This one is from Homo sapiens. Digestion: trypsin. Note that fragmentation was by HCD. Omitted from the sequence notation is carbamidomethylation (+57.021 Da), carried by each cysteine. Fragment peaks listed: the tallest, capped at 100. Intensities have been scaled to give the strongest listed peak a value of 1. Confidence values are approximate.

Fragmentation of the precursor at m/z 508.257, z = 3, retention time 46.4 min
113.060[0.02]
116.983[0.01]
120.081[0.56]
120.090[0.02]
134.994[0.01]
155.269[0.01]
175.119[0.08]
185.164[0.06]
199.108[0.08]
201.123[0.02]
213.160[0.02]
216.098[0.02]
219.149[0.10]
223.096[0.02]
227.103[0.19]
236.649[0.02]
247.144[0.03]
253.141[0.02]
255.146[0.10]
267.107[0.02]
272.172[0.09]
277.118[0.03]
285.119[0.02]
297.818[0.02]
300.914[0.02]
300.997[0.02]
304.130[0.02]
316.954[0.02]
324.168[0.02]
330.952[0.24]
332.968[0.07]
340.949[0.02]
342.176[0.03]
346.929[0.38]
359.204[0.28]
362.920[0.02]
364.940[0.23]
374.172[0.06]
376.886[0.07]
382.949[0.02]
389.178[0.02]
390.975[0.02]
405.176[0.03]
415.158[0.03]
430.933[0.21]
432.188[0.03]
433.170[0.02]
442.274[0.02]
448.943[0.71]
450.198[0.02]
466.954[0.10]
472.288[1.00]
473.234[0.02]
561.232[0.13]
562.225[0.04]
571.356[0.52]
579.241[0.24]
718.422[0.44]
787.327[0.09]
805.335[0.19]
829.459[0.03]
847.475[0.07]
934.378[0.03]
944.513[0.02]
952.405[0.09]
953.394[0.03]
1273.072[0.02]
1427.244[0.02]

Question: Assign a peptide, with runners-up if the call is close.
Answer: QSSFEPEFVISPR [99%]

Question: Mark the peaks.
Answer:
m/z 175.119: y1
m/z 272.172: y2
m/z 359.204: y3
m/z 472.288: y4
m/z 236.649: y4++
m/z 571.356: y5
m/z 718.422: y6
m/z 847.475: y7
m/z 944.513: y8
m/z 216.098: b2
m/z 450.198: b4
m/z 579.241: b5
m/z 805.335: b7
m/z 952.405: b8
m/z 255.146: y2-NH3
m/z 342.176: y3-NH3
m/z 829.459: y7-H2O
m/z 285.119: b3-H2O
m/z 432.188: b4-H2O
m/z 433.170: b4-NH3
m/z 561.232: b5-H2O
m/z 787.327: b7-H2O
m/z 185.164: internal-VI-CO
m/z 199.108: internal-EP-CO
m/z 201.123: internal-IS
m/z 213.160: internal-VI
m/z 219.149: internal-FV-CO
m/z 227.103: internal-EP
m/z 247.144: internal-FV
m/z 277.118: internal-FE
m/z 374.172: internal-FEP
m/z 120.081: immonium F